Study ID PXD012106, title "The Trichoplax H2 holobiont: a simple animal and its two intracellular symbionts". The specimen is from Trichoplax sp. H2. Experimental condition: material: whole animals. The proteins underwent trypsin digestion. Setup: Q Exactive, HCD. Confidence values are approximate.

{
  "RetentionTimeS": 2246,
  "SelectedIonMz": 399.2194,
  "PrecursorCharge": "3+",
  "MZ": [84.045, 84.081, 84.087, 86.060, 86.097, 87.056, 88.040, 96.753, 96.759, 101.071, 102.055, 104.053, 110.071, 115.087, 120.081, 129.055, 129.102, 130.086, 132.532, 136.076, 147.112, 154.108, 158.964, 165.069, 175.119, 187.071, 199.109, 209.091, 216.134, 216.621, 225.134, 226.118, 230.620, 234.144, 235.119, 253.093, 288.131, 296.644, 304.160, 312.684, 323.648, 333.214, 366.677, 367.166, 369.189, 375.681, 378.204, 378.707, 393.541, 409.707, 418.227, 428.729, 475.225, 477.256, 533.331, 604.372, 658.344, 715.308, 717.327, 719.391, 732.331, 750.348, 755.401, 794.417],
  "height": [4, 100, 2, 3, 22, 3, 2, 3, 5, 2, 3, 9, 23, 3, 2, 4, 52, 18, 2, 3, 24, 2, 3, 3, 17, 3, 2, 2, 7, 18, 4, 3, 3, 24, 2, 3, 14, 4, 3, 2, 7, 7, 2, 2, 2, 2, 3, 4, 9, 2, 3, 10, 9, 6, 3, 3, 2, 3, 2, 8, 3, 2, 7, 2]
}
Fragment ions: 147.112: y1 +K | 234.144: y2 +S | 333.214: y3 +V | 533.331: y5 +SL | 604.372: y6 +A | 719.391: y7 +D | 428.729: y8++ +H | 477.256: b4 | 296.644: b5++ +D | 750.348: b7 +AS | 375.681: b7++ | 129.102: y1-H2O | 130.086: y1-NH3 | 216.134: y2-H2O | 225.134: b2-H2O | 226.118: b2-NH3 | 230.620: b4-NH3++ | 288.131: b5-NH3++ | 323.648: b6-NH3++ | 732.331: b7-H2O | 366.677: b7-H2O++ | 367.166: b7-NH3++ | 393.541: p-NH3+++ | 187.071: internal-DA | 235.119: internal-PH | 253.093: internal-HD | 84.081: imm. K-NH3 | 86.097: imm. L/I | 87.056: imm. N | 88.040: imm. D | 110.071: imm. H
Candidate: KNPHDASLVSK [0.99]
Mods: none
Elemental formula: C51H86N16O17
Monoisotopic mass: 1194.6357 Da
Mass error: +0.6 ppm
Share of listed intensity explained: 73%
Protein: Tetratricopeptide repeat protein 21B (TRIADDRAFT_53605, B3RPN7)
Stretches of unproven order: K1-P3